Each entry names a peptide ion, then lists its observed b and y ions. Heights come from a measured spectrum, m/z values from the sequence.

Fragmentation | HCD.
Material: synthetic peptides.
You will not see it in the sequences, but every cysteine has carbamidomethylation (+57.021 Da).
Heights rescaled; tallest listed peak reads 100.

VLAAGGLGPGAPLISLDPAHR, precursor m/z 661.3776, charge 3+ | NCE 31
```
  175.119 : 9.0 = y1
  213.160 : 50.0 = b2
  240.638 : 6.0 = y4++
  284.197 : 29.0 = b3
  312.178 : 3.0 = y2
  355.234 : 4.0 = b4
  383.215 : 3.0 = y3
  398.209 : 1.0 = y7++
  412.255 : 3.0 = b5
  454.751 : 3.0 = y8++
  469.277 : 7.0 = b6
  480.268 : 100.0 = y4
  559.819 : 25.0 = y10++
  582.361 : 3.0 = b7
  595.295 : 14.0 = y5
  623.849 : 2.0 = y12++
  639.382 : 9.0 = b8
  672.375 : 26.0 = y13++
  700.886 : 24.0 = y14++
  708.379 : 10.0 = y6
  757.428 : 2.0 = y15++
  785.939 : 2.0 = y16++
  793.457 : 4.0 = b10
  795.411 : 44.0 = y7
  814.449 : 7.0 = y17++
  849.968 : 5.0 = y18++
  864.494 : 12.0 = b11
  885.487 : 6.0 = y19++
  908.495 : 19.0 = y8
  1021.579 : 5.0 = y9
  1074.631 : 2.0 = b13
  1118.632 : 58.0 = y10
  1189.669 : 3.0 = y11
  1246.690 : 3.0 = y12
  1343.743 : 6.0 = y13
  1400.765 : 4.0 = y14
```

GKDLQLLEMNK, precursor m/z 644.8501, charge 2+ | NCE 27
```
  147.113 : 75.0 = y1
  186.124 : 50.0 = b2
  261.156 : 25.0 = y2
  301.151 : 50.0 = b3
  392.196 : 50.0 = y3
  521.239 : 50.0 = y4
  634.323 : 50.0 = y5
  747.407 : 75.0 = y6
  768.461 : 25.0 = b7
  875.466 : 50.0 = y7
  897.504 : 25.0 = b8
  988.550 : 25.0 = y8
  1103.577 : 100.0 = y9
```

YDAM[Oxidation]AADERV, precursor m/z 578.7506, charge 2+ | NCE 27
```
  274.187 : 9.0 = y2
  279.098 : 83.0 = b2
  350.135 : 53.0 = b3
  403.230 : 54.0 = y3
  404.187 : 21.0 = y7++
  439.705 : 59.0 = y8++
  497.170 : 26.0 = b4
  518.257 : 33.0 = y4
  520.211 : 9.0 = b9++
  568.207 : 11.0 = b5
  589.294 : 63.0 = y5
  639.244 : 4.0 = b6
  660.331 : 100.0 = y6
  754.271 : 4.0 = b7
  807.367 : 30.0 = y7
  878.404 : 35.0 = y8
  993.431 : 20.0 = y9
```

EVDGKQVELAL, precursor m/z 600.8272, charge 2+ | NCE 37
```
  132.102 : 100.0 = y1
  203.139 : 77.0 = y2
  229.118 : 24.0 = b2
  316.223 : 3.0 = y3
  329.164 : 6.0 = b6++
  443.219 : 3.0 = b8++
  529.262 : 13.0 = b5
  657.320 : 52.0 = b6
  756.389 : 17.0 = b7
  885.431 : 50.0 = b8
  972.536 : 5.0 = y9
  998.515 : 8.0 = b9
  1069.552 : 3.0 = b10
```

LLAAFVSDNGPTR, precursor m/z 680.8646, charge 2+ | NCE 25
```
  175.119 : 2.0 = y1
  227.175 : 58.0 = b2
  298.213 : 51.0 = b3
  369.250 : 26.0 = b4
  373.219 : 6.0 = y3
  423.209 : 1.0 = y8++
  430.241 : 8.0 = y4
  496.743 : 9.0 = y9++
  516.318 : 21.0 = b5
  532.262 : 3.0 = y10++
  544.284 : 14.0 = y5
  567.781 : 11.0 = y11++
  615.386 : 16.0 = b6
  624.323 : 5.0 = y12++
  659.311 : 19.0 = y6
  702.419 : 2.0 = b7
  746.343 : 100.0 = y7
  817.445 : 1.0 = b8
  845.411 : 79.0 = y8
  931.488 : 1.0 = b9
  988.510 : 1.0 = b10
  992.480 : 71.0 = y9
  1063.517 : 38.0 = y10
  1134.554 : 63.0 = y11
  1247.638 : 2.0 = y12
```